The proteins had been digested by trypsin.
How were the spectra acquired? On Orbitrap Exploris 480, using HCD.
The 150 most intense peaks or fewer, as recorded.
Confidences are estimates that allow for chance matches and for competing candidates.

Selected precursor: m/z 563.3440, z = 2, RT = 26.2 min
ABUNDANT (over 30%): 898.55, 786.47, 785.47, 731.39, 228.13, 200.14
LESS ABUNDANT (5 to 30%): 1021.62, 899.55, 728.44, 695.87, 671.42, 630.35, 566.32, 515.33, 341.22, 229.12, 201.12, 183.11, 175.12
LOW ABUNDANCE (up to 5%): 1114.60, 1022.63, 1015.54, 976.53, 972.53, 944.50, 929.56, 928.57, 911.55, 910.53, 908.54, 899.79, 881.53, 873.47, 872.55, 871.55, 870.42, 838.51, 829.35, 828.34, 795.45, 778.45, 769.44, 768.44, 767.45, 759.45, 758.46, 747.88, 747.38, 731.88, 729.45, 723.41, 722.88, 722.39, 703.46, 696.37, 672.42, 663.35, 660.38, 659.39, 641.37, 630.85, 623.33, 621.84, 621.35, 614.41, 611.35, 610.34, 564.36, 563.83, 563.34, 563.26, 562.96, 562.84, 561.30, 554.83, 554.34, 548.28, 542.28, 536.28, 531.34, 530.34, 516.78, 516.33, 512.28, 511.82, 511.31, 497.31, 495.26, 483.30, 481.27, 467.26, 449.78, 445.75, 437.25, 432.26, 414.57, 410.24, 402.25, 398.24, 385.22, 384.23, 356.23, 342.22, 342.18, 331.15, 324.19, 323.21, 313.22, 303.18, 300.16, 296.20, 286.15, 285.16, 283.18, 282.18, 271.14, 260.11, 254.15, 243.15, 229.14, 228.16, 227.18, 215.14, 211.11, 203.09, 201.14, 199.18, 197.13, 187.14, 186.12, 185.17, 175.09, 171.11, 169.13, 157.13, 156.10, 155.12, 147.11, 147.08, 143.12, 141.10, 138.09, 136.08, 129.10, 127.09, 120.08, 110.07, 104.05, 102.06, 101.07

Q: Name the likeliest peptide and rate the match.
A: NLLGGGVIVQR
Probability correct: 99%
Other candidates: none found

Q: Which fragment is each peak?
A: [(175.12, "y1"), (303.18, "y2"), (402.25, "y3"), (515.33, "y4"), (614.41, "y5"), (671.42, "y6"), (728.44, "y7"), (785.47, "y8"), (898.55, "y9"), (449.78, "y9²⁺"), (228.13, "b2"), (341.22, "b3"), (398.24, "b4"), (512.28, "b6"), (611.35, "b7"), (286.15, "y2-NH3"), (385.22, "y3-NH3"), (768.44, "y8-NH3"), (211.11, "b2-NH3"), (323.21, "b3-H2O"), (324.19, "b3-NH3"), (437.25, "b5-H2O"), (495.26, "b6-NH3"), (200.14, "a2"), (313.22, "a3"), (554.83, "parent-NH3²⁺"), (563.34, "parent²⁺"), (143.12, "int. LG-CO"), (171.11, "int. LG"), (199.18, "int. LL-CO"), (227.18, "int. LL"), (271.14, "int. GGGV"), (285.16, "int. LGGG"), (101.07, "imm. Q"), (201.14, "a2 13C"), (229.14, "b2 13C"), (342.22, "b3 13C"), (516.33, "y4 13C"), (672.42, "y6 13C"), (729.45, "y7 13C"), (769.44, "y8-NH3 13C"), (786.47, "y8 13C"), (899.55, "y9 13C")]

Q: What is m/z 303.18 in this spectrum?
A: m/z 303.18 is due to y2, that is, the last 2 residues (QR), charge 1+.

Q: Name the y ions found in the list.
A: y1, y2, y3, y4, y5, y6, y7, y8 and y9.